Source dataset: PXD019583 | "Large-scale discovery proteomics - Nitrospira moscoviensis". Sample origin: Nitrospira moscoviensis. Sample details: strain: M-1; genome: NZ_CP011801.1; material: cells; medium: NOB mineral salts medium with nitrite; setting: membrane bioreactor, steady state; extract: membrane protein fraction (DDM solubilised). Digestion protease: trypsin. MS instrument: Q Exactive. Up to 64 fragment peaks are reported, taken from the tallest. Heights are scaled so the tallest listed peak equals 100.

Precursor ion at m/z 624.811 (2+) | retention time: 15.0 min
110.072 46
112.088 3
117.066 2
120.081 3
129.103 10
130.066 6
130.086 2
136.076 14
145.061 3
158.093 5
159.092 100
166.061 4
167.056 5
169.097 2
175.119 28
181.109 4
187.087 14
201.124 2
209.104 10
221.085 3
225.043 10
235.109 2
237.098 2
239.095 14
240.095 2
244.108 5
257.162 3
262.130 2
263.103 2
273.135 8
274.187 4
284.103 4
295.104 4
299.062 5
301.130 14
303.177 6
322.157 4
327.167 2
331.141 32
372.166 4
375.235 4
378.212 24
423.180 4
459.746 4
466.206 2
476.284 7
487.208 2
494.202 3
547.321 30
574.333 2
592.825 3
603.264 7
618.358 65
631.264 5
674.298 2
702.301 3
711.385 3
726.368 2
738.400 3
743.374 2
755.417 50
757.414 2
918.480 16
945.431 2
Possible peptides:
1. SGWYHAATTVR (0.99)
Modified residues: none; Chemical formula: C56H81N17O16; Calculated monoisotopic mass: 1247.6047 Da; Cleavages seen: 9 of 10; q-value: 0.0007; Species: Nitrospira moscoviensis; Observed mass: 1247.607 Da; Order taken from the database: S1-G2
Fragment matches: 110.07 = imm. H; 112.09 = imm. R-NH3; 117.07 = a2; 136.08 = imm. Y; 145.06 = b2; 158.09 = y1-NH3; 159.09 = imm. W; 175.12 = y1; 181.11 = internal HA-CO; 201.12 = internal TV; 209.10 = internal HA; 244.11 = internal GW; 257.16 = y2-NH3; 273.14 = internal YH-CO; 274.19 = y2; 301.13 = internal YH; 331.14 = b3; 372.17 = internal YHA; 375.24 = y3; 378.21 = y7 2+; 459.75 = y8 2+; 466.21 = a4; 476.28 = y4; 487.21 = internal WYH; 494.20 = b4; 547.32 = y5; 603.26 = a5; 618.36 = y6; 631.26 = b5; 702.30 = b6; 755.42 = y7; 918.48 = y8